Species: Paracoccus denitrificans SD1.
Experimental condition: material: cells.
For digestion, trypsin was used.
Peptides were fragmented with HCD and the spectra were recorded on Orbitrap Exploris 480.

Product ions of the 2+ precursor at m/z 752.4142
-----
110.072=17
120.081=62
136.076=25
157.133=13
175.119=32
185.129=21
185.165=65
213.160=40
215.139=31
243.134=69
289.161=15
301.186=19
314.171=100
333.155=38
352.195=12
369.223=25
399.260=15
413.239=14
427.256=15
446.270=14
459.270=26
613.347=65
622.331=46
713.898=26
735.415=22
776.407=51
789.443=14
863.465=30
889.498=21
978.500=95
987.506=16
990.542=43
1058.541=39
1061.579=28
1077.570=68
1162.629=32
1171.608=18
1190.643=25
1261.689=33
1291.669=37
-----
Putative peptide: IEALVDQIYGINR
Conf.: 0.50
Close rivals: IEALVDQLYGINR - 0.50
These differ only by I and L, which have the same mass.
Measured neutral mass: 1502.814 Da
Assigned peaks (first sequence):
- 136.076: immonium Y
- 157.133: int. AL-CO
- 175.119: y1
- 185.129: int. AL
- 185.165: int. LV-CO
- 213.160: int. LV
- 215.139: a2
- 243.134: b2
- 289.161: y2
- 314.171: b3
- 399.260: a4
- 413.239: int. EALV
- 427.256: b4
- 459.270: y4
- 622.331: y5
- 735.415: y6
- 978.500: y8
- 1077.570: y9
- 1190.643: y10
- 1261.689: y11